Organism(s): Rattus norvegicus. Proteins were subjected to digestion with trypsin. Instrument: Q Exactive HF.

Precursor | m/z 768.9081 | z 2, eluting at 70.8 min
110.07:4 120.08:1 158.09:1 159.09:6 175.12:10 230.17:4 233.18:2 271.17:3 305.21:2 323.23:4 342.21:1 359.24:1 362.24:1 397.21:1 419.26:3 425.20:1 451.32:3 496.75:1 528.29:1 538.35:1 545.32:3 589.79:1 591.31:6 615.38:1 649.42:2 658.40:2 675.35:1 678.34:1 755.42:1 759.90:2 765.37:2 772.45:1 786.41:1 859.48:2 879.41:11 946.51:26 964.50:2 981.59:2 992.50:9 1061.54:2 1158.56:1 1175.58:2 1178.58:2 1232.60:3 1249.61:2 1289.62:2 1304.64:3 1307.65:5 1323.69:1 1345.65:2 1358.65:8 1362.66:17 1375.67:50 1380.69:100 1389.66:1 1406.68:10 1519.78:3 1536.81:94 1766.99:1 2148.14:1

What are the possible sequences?
[TMTpro]-GNN[Deamidated]SSNIWALR
Confidence: 98%

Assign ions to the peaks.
{"y1-NH3": 158.09, "W immonium": 159.09, "y1": 175.12, "y2-NH3": 271.17, "whole tag": 305.21, "y3-NH3": 342.21, "y3": 359.24, "b1": 362.24, "y4-NH3": 528.29, "y4": 545.32, "b3": 591.31, "y5": 658.40, "b4": 678.34, "y6-NH3": 755.42, "prec-H2O^2+": 759.90, "b5": 765.37, "y6": 772.45, "y7": 859.48, "b6": 879.41, "y8": 946.51, "a7": 964.50, "b7": 992.50, "y9": 1061.54, "y10-NH3": 1158.56, "y10": 1175.58, "b8": 1178.58, "b9": 1249.61, "prec": 1536.81}

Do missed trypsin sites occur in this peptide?
No missed cleavages.

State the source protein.
Beta-adducin (Add2, Q05764), residues 78 to 88.